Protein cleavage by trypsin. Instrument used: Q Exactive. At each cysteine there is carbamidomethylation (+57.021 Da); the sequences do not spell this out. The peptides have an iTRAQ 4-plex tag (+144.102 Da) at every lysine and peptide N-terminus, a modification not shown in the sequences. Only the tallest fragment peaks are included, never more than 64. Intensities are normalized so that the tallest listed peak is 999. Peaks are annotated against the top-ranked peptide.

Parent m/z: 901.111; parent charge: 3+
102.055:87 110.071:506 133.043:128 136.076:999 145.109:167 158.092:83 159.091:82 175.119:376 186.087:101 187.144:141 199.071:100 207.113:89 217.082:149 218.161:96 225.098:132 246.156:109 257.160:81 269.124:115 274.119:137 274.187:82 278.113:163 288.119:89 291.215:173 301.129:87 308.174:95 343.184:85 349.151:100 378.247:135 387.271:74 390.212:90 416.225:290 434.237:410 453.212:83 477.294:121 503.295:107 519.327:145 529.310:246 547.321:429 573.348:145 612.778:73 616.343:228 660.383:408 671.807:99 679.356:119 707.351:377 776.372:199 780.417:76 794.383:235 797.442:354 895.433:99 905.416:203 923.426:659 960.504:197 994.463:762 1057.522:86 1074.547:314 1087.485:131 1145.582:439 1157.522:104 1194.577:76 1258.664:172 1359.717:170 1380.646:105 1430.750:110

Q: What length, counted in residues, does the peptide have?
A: 22 residues long.

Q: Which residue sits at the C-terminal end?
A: R = arginine.

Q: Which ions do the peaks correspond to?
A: {"y1": 175.119, "y2": 274.187, "y3": 387.271, "y4": 573.348, "y5": 660.383, "y6": 797.442, "y7": 960.504, "y8": 1074.547, "y9": 1145.582, "y10": 1258.664, "y11": 1359.717, "y12": 1430.750, "b1": 246.156, "b3": 434.237, "b4": 547.321, "b5": 707.351, "b6": 794.383, "b7": 923.426, "b8": 994.463, "b9": 1157.522, "y1-NH3": 158.092, "y2-NH3": 257.160, "y6-NH3": 780.417, "y8-NH3": 1057.522, "b3-H2O": 416.225, "b4-H2O": 529.310, "b6-H2O": 776.372, "b7-H2O": 905.416, "a1": 218.161, "a4": 519.327, "a5": 679.356, "precursor-NH3+++": 895.433, "NA internal": 186.087, "SE-H2O internal": 199.071, "SE internal": 217.082, "HS internal": 225.098, "SW internal": 274.119, "YN internal": 278.113, "SEA internal": 288.119, "YH internal": 301.129, "AYN internal": 349.151, "immonium E": 102.055, "immonium H": 110.071, "immonium C(cam)": 133.043, "immonium Y": 136.076, "immonium W": 159.091, "whole tag": 145.109}

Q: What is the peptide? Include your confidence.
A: TSTLCSEAYNATLANYHSWIVR [0.99]

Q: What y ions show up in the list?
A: y1, y2, y3, y4, y5, y6, y7, y8, y9, y10, y11 and y12.

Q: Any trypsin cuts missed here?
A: Missed sites: 0.

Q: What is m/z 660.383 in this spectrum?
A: m/z 660.383 is due to y5, that is, the last 5 residues (SWIVR), charge 1+.

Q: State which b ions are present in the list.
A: b1, b3, b4, b5, b6, b7, b8 and b9.